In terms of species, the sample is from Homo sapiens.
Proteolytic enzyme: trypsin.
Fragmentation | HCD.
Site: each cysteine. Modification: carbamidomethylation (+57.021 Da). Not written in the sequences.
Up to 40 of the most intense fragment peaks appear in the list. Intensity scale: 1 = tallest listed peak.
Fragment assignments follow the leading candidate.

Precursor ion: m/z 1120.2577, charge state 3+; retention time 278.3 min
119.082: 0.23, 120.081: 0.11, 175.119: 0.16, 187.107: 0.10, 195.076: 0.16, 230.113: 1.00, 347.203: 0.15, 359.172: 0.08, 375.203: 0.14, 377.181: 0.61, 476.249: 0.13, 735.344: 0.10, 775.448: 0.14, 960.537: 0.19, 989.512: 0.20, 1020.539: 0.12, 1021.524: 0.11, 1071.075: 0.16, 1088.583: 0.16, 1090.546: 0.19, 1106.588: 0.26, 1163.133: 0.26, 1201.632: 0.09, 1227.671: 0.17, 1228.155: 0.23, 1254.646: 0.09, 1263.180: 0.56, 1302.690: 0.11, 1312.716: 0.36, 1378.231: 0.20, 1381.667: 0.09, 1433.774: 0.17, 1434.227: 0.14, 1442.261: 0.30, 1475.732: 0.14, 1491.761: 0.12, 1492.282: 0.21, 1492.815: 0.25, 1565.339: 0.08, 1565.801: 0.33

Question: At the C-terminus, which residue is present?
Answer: R (arginine).

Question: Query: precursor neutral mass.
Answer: (m/z − 1.00728) × 3 = 3357.751 Da.

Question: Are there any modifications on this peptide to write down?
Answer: Negative.

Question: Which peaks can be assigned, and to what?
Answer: 175.12 -> y1 +R; 775.45 -> y7; 960.54 -> y9 +NA; 1088.58 -> y10 +Q; 1020.54 -> y18²⁺; 1071.08 -> y19²⁺ +T; 1106.59 -> y20²⁺ +A; 1163.13 -> y21²⁺ +L; 1227.67 -> y22²⁺ +E; 1263.18 -> y23²⁺ +A; 1312.72 -> y24²⁺ +V; 1378.23 -> y25²⁺ +M; 1442.26 -> y26²⁺ +Q; 1565.34 -> y28²⁺ +FV; 230.11 -> b2 +TQ; 377.18 -> b3 +F; 476.25 -> b4 +V; 735.34 -> b6 +QM; 1254.65 -> y23-NH3²⁺; 359.17 -> b3-H2O; 375.20 -> internal-QFV; 120.08 -> immonium F

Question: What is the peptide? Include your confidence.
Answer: TQFVQMVAELATRPQNIETLQNAGVMSLLR - 99%